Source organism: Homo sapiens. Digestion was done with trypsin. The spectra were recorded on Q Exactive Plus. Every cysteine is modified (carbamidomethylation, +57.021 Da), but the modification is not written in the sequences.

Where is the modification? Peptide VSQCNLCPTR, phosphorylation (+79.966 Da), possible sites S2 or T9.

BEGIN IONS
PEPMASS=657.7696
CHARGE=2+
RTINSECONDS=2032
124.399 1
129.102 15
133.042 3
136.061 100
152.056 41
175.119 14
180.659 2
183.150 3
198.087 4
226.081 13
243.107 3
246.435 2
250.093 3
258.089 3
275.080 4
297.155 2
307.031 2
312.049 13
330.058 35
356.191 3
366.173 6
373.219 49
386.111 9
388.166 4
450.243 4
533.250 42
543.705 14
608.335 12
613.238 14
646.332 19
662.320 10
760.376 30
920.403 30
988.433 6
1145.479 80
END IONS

The site that agrees with y(3)+ at 373.219, y(4)+ at 533.250 and y(7)+ at 920.403 is S2 and not T9. The peptide is VS[Phospho]QCNLCPTR, with the modification on S2.

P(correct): 0.99
Fragment assignments:
ion	m/z
y(1)+	175.119
y(3)+	373.219
y(4)+	533.250
y(5)+	646.332
y(6)+	760.376
y(7)+	920.403
y(3)-NH3+	356.191
b(3)-H3PO4+	297.155
internal CNL	388.166
imm(C(cam))	133.042